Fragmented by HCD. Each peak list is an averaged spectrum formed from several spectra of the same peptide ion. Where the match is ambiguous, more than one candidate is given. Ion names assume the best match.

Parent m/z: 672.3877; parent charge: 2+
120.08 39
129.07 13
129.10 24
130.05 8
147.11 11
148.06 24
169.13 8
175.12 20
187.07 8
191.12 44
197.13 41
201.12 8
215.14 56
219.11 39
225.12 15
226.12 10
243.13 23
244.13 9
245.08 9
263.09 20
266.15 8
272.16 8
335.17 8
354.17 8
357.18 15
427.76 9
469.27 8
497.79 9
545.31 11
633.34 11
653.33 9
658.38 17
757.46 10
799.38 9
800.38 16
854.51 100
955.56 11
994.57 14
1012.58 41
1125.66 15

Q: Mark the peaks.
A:
175.12 → y(1)
545.31 → y(4)
658.38 → y(5)
757.46 → y(6)
854.51 → y(7)
427.76 → y(7) 2+
955.56 → y(8)
1012.58 → y(9)
1125.66 → y(10)
219.11 → b(2)
469.27 → y(8)-H2O 2+
994.57 → y(9)-H2O
497.79 → y(9)-H2O 2+
191.12 → a(2)
169.13 → int(PV-CO)
197.13 → int(PV)
272.16 → int(LGT)
120.08 → imm F

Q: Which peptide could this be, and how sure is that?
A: AFLGTPVILQER 0.99

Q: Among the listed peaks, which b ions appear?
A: b2.